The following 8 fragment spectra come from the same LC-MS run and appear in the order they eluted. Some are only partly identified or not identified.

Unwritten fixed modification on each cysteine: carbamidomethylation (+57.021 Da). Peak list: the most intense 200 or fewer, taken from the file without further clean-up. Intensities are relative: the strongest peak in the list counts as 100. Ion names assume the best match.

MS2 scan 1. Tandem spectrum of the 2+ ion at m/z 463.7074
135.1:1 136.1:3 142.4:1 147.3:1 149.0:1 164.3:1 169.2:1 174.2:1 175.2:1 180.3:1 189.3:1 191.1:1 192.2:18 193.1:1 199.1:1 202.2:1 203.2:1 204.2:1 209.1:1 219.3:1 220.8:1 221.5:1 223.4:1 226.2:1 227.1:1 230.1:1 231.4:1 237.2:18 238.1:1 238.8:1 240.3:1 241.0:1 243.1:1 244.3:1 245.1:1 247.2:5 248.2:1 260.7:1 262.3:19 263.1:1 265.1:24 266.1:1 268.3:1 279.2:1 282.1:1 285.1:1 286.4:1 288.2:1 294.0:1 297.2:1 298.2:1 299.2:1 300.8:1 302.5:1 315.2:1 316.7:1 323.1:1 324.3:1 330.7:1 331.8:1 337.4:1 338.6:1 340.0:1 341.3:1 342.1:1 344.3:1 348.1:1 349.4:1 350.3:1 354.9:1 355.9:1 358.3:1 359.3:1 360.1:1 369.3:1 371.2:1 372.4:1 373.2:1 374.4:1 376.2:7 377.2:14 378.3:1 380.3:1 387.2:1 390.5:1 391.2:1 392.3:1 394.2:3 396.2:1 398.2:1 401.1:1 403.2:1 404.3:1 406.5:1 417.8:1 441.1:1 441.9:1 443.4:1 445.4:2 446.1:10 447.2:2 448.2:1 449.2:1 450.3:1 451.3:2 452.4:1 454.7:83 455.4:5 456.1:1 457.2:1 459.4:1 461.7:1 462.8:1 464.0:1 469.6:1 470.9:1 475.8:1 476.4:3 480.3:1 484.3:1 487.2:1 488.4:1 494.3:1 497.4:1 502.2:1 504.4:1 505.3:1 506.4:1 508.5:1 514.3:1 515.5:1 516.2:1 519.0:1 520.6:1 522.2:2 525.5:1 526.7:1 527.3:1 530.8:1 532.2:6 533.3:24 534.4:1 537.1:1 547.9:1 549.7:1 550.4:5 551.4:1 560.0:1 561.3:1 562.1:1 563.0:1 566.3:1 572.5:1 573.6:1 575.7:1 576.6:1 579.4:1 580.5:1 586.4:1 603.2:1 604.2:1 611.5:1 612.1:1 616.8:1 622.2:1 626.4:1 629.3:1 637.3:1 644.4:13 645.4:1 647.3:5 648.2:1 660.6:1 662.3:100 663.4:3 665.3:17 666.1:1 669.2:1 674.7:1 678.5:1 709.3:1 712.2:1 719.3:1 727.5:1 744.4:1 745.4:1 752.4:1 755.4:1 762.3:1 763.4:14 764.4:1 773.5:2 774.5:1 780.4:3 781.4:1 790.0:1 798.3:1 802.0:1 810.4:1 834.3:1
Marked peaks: y2 262.3, y3 377.2, y4 476.4, y5 533.3, y6 662.3, y7 763.4, b2 265.1, b3 394.2, b5 550.4, b6 665.3, b7 780.4, y6-18 644.4, b2-18 247.2, b3-18 376.2, b5-18 532.2, b6-18 647.3, a2 237.2, p-18^2+ 454.7, y3 M+1 378.3, y5 M+1 534.4, b5 M+1 551.4, y6-18 M+1 645.4, b6-18 M+1 648.2, y6 M+1 663.4, b6 M+1 666.1, y7 M+1 764.4, b7 M+1 781.4
Call: YTEGVN(deam)DK - almost certain
Molecular formula: C39H59N9O17 | Precursor error: -2.9 ppm | Order not fixed by the main ion series: none

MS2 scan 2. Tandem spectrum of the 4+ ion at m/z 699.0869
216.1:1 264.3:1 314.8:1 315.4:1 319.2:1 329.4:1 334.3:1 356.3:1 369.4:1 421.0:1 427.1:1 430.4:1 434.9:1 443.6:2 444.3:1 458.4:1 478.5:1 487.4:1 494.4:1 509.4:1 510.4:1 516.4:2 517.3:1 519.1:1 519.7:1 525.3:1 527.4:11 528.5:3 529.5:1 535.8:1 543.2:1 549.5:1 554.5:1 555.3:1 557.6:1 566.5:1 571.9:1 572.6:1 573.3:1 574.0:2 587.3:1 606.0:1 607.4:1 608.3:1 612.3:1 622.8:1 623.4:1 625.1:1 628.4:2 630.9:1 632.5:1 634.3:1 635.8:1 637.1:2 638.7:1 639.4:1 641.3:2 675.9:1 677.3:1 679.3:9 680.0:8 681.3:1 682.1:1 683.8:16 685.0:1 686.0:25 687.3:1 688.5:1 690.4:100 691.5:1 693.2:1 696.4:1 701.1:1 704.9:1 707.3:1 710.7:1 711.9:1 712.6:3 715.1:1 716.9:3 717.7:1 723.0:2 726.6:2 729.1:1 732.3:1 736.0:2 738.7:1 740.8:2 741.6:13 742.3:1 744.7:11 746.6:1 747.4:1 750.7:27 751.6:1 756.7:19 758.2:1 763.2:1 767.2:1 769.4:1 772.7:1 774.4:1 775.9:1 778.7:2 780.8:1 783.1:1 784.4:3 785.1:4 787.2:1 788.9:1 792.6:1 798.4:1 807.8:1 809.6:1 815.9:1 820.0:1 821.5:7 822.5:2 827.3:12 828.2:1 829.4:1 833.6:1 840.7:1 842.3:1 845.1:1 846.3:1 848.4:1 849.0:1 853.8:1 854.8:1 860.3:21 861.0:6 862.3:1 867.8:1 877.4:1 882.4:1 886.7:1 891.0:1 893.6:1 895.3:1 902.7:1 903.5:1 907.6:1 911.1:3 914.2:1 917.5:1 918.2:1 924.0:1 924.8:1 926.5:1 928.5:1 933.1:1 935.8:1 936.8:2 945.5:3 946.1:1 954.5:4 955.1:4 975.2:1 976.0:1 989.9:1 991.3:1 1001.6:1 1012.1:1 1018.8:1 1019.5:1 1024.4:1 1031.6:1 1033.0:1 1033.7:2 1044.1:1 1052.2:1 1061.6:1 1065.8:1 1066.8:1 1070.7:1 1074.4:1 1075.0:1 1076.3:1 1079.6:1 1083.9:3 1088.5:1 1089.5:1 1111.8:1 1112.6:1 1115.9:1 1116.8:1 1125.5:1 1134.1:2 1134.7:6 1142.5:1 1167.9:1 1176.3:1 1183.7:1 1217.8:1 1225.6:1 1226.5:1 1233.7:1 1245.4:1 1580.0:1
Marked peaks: y5 527.4, y17^2+ 911.1, y18^2+ 954.5, y21^3+ 741.6, y22^3+ 784.4, y24^3+ 860.3, b20^2+ 1083.9, b21^2+ 1134.1, b21^3+ 756.7, b21-18^3+ or b21-17^3+ 750.7, y5 M+1 528.5
Call: KSQVQESVSN(deam)DTM(ox)VKPDSSTTPTPGR - less likely

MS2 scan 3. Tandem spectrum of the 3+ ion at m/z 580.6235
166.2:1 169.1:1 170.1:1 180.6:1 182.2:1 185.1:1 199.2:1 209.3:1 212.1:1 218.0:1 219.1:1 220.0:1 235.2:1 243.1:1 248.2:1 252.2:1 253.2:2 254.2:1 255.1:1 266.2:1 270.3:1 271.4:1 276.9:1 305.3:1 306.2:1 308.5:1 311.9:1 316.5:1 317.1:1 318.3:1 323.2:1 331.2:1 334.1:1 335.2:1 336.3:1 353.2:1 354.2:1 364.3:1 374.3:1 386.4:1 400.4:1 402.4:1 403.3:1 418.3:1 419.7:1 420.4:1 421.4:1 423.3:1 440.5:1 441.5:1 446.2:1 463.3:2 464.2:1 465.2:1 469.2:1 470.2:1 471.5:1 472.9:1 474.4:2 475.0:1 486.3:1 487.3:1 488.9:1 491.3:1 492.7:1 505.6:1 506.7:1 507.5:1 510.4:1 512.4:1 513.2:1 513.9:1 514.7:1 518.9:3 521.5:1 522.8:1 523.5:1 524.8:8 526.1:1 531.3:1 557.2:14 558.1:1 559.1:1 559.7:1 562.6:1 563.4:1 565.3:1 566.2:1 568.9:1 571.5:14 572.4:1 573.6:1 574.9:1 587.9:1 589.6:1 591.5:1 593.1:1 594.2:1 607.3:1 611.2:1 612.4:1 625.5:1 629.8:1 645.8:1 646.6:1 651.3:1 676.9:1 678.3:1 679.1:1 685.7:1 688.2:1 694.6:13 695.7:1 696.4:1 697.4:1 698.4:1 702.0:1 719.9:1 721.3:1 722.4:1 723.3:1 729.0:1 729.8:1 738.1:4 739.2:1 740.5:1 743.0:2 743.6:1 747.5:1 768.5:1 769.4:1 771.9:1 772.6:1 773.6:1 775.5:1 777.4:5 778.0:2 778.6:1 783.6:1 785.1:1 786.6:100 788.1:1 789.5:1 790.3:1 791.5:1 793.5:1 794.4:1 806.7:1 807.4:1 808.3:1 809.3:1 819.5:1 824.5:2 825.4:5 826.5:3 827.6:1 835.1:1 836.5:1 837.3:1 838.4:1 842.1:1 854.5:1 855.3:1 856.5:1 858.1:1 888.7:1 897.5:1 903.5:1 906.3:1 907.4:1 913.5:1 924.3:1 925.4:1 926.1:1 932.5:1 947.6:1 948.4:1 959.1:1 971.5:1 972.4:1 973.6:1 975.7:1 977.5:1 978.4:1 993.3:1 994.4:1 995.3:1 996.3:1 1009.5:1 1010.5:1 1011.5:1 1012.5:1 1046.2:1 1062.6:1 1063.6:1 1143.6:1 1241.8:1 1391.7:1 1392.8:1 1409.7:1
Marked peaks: y12^2+ 694.6, y13^2+ 738.1, y14^2+ 786.6, y14^3+ 524.8, y15^3+ 557.2, y14-18^2+ 777.4
Call: APPSPLN(deam)DAESLSERR - highly likely
Molecular formula: C72H118N22O28 | Precursor error: +0.0 ppm | Order not fixed by the main ion series: P5-R16

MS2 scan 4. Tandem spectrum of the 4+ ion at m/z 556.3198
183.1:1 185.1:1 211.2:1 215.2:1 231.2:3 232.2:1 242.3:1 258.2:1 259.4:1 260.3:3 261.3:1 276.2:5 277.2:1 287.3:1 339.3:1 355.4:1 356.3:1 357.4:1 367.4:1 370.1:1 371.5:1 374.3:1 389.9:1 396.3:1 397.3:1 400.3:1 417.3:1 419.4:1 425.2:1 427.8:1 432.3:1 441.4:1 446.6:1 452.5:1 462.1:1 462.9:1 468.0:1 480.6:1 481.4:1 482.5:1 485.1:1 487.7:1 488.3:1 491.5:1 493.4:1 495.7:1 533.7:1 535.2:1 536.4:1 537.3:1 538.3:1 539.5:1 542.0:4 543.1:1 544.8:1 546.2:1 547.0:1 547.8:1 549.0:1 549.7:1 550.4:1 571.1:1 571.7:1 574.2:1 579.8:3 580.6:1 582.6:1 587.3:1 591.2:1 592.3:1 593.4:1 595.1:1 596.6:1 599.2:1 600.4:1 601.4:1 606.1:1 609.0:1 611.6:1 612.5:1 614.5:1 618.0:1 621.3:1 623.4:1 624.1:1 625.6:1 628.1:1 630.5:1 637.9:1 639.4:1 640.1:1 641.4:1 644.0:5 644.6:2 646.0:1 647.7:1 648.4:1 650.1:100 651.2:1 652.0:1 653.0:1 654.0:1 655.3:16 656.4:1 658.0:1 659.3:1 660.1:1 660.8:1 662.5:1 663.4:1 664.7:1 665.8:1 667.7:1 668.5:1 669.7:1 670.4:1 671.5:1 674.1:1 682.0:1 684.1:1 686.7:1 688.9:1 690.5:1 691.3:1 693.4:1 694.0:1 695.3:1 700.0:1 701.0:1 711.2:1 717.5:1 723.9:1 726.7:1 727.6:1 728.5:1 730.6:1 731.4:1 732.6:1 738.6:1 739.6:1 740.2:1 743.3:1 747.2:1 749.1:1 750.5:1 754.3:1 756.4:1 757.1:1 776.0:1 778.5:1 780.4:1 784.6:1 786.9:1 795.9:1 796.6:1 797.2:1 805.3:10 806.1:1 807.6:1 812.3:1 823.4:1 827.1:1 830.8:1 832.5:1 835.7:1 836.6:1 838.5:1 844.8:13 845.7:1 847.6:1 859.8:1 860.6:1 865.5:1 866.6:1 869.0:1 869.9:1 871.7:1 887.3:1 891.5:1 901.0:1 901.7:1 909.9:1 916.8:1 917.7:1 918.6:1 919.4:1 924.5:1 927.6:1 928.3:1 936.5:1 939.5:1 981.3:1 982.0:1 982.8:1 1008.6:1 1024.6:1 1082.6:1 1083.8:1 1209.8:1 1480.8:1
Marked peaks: y2 260.3, y10^2+ 542.0, y16^2+ 805.3, y17^3+ 579.8, b2 276.2, b19^3+ 655.3, y19-18^3+ 644.0, b13^2+ or y19^3+ 650.1
Call: FKPIKPLGSGDTGSVHLVELK - highly likely
Molecular formula: C102H168N26O29 | Precursor error: +1.4 ppm | Order not fixed by the main ion series: F1-K2, P3-I4, P6-D11, T12-E19, L20-K21

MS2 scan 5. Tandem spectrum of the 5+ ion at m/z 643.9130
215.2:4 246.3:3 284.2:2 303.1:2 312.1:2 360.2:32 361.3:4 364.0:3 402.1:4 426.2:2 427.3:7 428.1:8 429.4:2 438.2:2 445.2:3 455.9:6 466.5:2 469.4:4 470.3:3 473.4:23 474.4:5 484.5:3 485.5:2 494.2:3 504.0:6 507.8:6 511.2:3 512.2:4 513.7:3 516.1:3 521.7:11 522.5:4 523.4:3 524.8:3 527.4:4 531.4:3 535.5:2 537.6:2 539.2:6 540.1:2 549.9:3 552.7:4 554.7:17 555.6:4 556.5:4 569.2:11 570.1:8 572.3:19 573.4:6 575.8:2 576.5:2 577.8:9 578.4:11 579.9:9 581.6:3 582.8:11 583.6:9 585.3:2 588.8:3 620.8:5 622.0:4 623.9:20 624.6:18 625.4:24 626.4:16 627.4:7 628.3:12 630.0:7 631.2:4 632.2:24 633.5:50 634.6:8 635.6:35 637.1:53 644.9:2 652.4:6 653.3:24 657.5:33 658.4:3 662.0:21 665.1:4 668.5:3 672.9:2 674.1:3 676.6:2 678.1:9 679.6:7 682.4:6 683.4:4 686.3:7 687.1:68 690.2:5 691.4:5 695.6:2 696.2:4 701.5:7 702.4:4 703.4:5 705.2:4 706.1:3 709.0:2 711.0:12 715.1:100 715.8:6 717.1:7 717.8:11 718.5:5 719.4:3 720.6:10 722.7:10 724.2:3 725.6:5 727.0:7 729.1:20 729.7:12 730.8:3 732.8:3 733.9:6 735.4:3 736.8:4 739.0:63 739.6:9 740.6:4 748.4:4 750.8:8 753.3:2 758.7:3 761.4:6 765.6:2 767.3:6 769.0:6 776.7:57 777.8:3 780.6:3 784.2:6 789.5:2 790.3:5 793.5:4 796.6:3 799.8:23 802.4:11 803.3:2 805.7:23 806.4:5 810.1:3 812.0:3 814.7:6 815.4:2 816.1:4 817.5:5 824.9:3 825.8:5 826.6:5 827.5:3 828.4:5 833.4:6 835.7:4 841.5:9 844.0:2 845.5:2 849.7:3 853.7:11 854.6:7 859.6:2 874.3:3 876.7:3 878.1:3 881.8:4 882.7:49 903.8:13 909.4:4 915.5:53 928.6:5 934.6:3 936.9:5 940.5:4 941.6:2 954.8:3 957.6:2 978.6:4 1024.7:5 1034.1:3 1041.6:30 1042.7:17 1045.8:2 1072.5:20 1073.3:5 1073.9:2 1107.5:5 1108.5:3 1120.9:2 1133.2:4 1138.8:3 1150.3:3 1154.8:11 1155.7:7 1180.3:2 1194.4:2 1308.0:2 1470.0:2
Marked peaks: y2 303.1, y3 360.2, y4 473.4, y5 572.3, y6 701.5, y7 802.4, y11^2+ 632.2, b11^2+ 662.0, b18^3+ 739.0, b19^3+ 776.7, b20^3+ 805.7, b23^3+ 915.5, y3 M+1 361.3, y4 M+1 474.4, y5 M+1 573.4, y6 M+1 702.4, y7 M+1 803.3
Call: SSNNRHEDLLRM(ox)EPEELM(ox)LSTEVIGQR - about even; SSNNRHEDLLRM(ox)EP(ox)EELMLSTEVIGQR - less likely
Localization is not certain.

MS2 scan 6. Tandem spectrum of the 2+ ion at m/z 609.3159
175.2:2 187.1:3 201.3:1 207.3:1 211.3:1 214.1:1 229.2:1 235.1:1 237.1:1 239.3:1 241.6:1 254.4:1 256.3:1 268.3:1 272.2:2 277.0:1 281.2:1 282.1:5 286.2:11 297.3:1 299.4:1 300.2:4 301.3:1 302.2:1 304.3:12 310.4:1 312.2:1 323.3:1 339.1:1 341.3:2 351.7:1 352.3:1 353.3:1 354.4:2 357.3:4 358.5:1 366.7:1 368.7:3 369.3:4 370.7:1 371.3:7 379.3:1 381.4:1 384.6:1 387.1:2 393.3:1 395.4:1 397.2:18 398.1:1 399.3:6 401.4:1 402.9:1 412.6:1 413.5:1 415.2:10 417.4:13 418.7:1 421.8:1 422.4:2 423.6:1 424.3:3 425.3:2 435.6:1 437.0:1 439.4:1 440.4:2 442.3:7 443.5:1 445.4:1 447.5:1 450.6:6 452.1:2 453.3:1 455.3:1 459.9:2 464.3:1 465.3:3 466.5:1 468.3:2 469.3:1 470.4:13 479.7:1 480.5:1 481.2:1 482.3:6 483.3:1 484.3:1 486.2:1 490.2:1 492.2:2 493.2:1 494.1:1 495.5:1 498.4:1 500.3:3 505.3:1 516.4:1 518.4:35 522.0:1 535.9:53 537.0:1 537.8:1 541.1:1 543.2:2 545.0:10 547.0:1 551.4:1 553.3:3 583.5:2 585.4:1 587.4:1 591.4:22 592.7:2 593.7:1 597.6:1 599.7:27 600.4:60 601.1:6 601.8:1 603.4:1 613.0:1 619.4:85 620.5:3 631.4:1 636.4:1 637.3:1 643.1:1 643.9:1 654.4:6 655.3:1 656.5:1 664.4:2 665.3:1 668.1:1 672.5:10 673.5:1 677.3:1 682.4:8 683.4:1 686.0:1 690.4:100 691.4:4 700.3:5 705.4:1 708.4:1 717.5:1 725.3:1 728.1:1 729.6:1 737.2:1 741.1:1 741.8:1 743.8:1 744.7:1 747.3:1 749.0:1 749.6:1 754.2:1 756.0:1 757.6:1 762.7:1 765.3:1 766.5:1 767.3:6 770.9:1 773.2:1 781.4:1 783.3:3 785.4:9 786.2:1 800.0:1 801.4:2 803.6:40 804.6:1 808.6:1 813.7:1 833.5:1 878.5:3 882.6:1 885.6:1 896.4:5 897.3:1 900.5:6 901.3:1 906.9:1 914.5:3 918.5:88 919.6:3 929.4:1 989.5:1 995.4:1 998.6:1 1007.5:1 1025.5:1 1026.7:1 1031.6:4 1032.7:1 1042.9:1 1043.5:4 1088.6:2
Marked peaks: y1 175.2, y2 304.3, y3 417.4, y4 518.4, y5 619.4, y6 690.4, y7 803.6, y8 918.5, y9 1031.6, y10 1088.6, y10^2+ 545.0, b2 187.1, b3 300.2, b4 415.2, b7 700.3, b9 914.5, b10 1043.5, y2-18 286.2, y3-18 399.3, y7-18 785.4, y8-18 900.5, y10-18^2+ 535.9, b3-18 282.1, b4-18 397.2, b7-18 682.4, y6-18 or a7 672.5, p-18^2+ 600.4, b4-18 M+1 398.1, y5 M+1 620.5, b7-18 M+1 683.4, y6 M+1 691.4, y7 M+1 804.6, y8-18 M+1 901.3, y8 M+1 919.6, y9 M+1 1032.7
Call: Q(deam)GIDLATTLER - almost certain
Molecular formula: C51H88N14O20 | Precursor error: -10.4 ppm | Order not fixed by the main ion series: none

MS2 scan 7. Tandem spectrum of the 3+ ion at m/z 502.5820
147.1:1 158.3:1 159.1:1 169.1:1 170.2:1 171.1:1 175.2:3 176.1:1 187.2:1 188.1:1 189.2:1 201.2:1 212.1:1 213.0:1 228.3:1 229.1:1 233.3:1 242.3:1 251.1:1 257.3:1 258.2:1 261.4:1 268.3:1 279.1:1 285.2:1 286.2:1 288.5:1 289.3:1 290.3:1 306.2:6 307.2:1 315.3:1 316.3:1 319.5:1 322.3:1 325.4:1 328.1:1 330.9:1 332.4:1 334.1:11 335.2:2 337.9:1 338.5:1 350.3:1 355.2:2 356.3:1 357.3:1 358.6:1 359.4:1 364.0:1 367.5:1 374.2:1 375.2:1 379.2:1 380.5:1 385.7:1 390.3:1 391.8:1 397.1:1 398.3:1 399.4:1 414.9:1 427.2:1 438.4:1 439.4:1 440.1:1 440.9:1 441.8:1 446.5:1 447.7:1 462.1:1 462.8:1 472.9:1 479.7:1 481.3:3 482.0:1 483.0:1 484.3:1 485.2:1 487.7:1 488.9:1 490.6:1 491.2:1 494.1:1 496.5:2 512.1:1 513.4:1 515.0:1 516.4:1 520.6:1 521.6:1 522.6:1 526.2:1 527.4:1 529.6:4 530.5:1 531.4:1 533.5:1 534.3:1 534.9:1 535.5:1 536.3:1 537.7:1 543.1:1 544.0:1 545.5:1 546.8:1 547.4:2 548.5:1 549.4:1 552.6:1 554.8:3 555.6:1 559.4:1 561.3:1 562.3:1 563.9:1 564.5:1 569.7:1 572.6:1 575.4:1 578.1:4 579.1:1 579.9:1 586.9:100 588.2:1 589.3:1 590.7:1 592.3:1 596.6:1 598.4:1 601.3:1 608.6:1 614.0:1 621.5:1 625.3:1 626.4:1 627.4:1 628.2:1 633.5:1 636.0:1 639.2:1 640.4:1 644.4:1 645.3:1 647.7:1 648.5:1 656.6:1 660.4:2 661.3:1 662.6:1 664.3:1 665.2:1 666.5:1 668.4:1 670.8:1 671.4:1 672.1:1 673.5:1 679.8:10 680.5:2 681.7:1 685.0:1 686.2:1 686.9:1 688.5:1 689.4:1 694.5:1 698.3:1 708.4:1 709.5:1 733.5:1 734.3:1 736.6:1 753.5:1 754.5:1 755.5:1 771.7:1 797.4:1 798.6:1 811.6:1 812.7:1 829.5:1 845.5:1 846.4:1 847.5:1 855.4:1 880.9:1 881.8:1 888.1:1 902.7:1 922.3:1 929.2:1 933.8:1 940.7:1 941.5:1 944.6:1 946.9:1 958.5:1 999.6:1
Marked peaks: y1 175.2, y8^2+ 529.6, y9^2+ 586.9, y10^2+ 679.8, b2 334.1, a2 306.2
Call: FWN(deam)IFHLQPM(ox)R - about even; FWN(deam)LFHLQPM(ox)R - about even; FWN(deam)IFHLQP(ox)MR - less likely

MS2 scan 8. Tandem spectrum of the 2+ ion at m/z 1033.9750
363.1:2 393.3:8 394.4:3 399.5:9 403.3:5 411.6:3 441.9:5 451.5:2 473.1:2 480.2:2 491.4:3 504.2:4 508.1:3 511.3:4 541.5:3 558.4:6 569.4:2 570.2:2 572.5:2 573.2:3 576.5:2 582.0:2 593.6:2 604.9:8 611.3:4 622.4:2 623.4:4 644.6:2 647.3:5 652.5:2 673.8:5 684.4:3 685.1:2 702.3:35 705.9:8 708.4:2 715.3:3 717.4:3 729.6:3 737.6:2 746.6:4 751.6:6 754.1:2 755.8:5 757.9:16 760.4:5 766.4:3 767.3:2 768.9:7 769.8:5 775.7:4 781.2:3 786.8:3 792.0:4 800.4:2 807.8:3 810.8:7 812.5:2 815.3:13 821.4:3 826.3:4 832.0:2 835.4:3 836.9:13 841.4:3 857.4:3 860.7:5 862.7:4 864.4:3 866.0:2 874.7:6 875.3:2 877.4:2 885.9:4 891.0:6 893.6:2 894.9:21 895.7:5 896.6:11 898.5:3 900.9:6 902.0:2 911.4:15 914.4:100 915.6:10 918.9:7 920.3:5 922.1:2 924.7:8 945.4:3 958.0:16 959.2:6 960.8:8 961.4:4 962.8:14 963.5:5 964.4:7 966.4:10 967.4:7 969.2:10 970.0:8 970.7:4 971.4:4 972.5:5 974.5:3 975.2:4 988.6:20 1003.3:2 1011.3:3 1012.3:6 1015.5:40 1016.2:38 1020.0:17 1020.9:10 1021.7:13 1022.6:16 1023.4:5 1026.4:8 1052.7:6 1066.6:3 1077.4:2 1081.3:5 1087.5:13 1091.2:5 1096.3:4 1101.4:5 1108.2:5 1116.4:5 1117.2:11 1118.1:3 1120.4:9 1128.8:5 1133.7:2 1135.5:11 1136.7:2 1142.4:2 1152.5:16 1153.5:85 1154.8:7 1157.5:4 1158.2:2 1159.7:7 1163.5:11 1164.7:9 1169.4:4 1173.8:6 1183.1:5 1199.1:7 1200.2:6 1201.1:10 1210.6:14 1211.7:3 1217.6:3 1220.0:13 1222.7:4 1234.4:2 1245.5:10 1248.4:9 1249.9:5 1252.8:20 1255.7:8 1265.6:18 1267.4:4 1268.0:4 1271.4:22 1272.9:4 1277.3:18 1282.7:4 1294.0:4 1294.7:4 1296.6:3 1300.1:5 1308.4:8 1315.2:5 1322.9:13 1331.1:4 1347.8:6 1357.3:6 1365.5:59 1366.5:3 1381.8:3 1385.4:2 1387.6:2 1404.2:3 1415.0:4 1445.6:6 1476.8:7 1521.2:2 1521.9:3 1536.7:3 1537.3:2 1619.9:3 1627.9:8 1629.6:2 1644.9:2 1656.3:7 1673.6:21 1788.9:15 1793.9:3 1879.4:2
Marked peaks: y10 1153.5, y12 1365.5, b6 702.3, b7 815.3, b8 914.4, b10 1116.4, b11 1217.6, b13 1445.6, b15 1673.6, b16 1788.9, y10-18 1135.5, b9-18 1011.3, y12 M+1 1366.5
Call: WEDDGVLVN(deam)STDLDIDLF - highly likely
Molecular formula: C92H135N19O35 | Precursor error: -0.7 ppm | Order not fixed by the main ion series: W1-V6, N9-S10, D12-L13, D14-I15, L17-F18

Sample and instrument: The sample was sourced from Arabidopsis thaliana. Sample conditions: material: recombinant phototropin2 protein; genotype: kinase-dead Phot2 (Phot2-DN). Digestion protease: trypsin. Data were collected with CID fragmentation on LTQ Orbitrap. Fragment m/z values are accurate only to about 0.5.